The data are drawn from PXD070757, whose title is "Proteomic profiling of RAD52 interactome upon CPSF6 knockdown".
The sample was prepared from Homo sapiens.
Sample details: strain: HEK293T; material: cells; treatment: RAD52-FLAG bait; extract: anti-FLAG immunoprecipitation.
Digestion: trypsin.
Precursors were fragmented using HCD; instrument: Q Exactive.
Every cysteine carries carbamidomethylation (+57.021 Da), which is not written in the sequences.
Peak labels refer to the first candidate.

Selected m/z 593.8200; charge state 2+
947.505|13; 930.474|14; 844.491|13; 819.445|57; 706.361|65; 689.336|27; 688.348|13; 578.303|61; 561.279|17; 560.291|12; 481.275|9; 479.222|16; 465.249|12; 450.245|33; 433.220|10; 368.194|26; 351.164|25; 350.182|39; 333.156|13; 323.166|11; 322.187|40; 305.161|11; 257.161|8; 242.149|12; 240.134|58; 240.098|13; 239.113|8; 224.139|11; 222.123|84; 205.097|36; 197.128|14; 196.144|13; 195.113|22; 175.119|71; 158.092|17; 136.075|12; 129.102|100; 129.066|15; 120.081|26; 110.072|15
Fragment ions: Imm-F 120.081, y(1)-NH3 158.092, y(1) 175.119, b(2)-H2O 222.123, b(2) 240.134, int QL 242.149, int KQ 257.161, y(2)-NH3 305.161, y(2) 322.187, b(3)-H2O 350.182, b(3)-NH3 351.164, b(3) 368.194, y(3)-NH3 433.220, y(3) 450.245, b(4) 481.275, y(4)-H2O 560.291, y(4)-NH3 561.279, y(4) 578.303, y(5)-NH3 689.336, y(5) 706.361, y(6) 819.445, y(7)-NH3 930.474, y(7) 947.505
Assignment: (-17.03)-QKQLQQQFR
Probability correct: 99%
Mods: cyclisation to pyroglutamate on the N-terminus
Chemical formula: C52H83N17O15
Monoisotopic mass: 1185.6255 Da
Error: -0.0 ppm
Explained intensity: 69%
Backbone bonds with an ion: 7 of 8
Protein's organism: Homo sapiens